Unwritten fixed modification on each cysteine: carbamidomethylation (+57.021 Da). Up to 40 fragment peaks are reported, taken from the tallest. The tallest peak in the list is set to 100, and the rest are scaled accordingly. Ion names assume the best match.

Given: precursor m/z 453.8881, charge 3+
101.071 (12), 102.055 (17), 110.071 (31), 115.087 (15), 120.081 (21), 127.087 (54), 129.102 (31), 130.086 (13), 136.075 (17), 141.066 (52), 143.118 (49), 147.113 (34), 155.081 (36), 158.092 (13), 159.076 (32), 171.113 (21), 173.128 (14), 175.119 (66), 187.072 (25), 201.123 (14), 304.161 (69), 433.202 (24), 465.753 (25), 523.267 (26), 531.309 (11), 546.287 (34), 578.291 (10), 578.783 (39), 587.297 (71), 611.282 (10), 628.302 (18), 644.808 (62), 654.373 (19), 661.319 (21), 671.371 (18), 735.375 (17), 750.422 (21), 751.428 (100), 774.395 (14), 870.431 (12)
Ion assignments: 175.119 = y1+ +R | 304.161 = y2+ +E | 433.202 = y3+ +E | 546.287 = y4+ +L | 661.319 = y5+ +D | 774.395 = y6+ +L | 465.753 = y7++ +R | 523.267 = y8++ +D | 587.297 = y9++ +Q | 644.808 = y10++ +D | 187.072 = b2+ +AD | 158.092 = y1-NH3+ | 578.291 = y9-H2O++ | 578.783 = y9-NH3++ | 159.076 = a2+ | 101.071 = immonium Q | 102.055 = immonium E
Rank 1: ADQDRLDLEER
Chance of being right: 0.99
Next best: -
Formula: C54H90N18O23
Calculated monoisotopic mass: 1358.6426 Da
Error: -0.1 ppm
Intensity explained: 47%

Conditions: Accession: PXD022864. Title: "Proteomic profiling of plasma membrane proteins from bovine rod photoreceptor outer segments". Organisms in this study: Bos taurus and Mus musculus. Conditions of this sample: material: retina serial section; section number: 6. The protein sample was treated with trypsin for digestion. Mass spectrometer Q Exactive HF, fragmentation HCD.